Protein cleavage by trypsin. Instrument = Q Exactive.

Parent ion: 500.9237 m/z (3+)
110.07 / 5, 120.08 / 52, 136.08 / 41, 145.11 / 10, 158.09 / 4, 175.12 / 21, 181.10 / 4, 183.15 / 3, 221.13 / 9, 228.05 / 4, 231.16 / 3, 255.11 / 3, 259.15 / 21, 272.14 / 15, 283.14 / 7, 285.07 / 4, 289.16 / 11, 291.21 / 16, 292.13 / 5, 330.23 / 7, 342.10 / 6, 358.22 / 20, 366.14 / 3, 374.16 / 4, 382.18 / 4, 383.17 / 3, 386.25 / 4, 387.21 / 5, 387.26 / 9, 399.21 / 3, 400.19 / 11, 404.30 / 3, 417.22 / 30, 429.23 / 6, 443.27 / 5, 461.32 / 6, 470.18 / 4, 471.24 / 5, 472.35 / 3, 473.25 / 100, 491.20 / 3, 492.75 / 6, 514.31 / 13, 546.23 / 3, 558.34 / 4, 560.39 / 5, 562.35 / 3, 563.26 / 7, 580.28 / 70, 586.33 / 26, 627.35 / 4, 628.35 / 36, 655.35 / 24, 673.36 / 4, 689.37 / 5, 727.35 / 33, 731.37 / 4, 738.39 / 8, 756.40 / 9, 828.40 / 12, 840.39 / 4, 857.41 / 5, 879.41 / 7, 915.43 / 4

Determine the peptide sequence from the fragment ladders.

Precursor: m/z 500.9237; charge: 3+; neutral mass: 1499.749 Da.

Reading from the C-terminal end, the y series starts at water plus a proton (19.018):
y1 175.12: +156.10 = R
y2 289.16: +114.04 = N
y3 417.22: +128.06 = Q
y4 580.28: +163.06 = Y
y5 727.35: +147.07 = F
y6 828.40: +101.05 = T
y7 915.43: +87.03 = S
Subtract the last y ion from the whole peptide (MH+): 585.33 = a gap that this step does not resolve

b ions read from the N-terminal end; the starting point is a proton (1.007):
b1 259.15: +258.14 = N with the terminal +144.10
b2 358.22: +99.07 = V
b3 473.25: +115.03 = D
b4 586.33: +113.08 = L/I
b5 673.36: +87.03 = S

Match = [iTRAQ4plex]-NVDLSTFYQNR, mass (calc.) = 1499.749 Da. The masses do not tell L from I, so that choice is not read from the ladders.

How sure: 0.99
Matched peaks: {"473.25": "b3", "580.28": "y4", "120.08": "F immonium", "136.08": "Y immonium", "727.35": "y5", "417.22": "y3", "586.33": "b4", "655.35": "b5-18", "259.15": "b1", "175.12": "y1", "358.22": "b2", "272.14": "y2-17", "828.40": "y6", "289.16": "y2", "400.19": "y3-17", "145.11": "intact tag", "756.40": "b6-18", "563.26": "y4-17", "330.23": "a2", "292.13": "internal YQ", "558.34": "a4", "673.36": "b5", "158.09": "y1-17", "915.43": "y7", "399.21": "y3-18", "231.16": "a1"}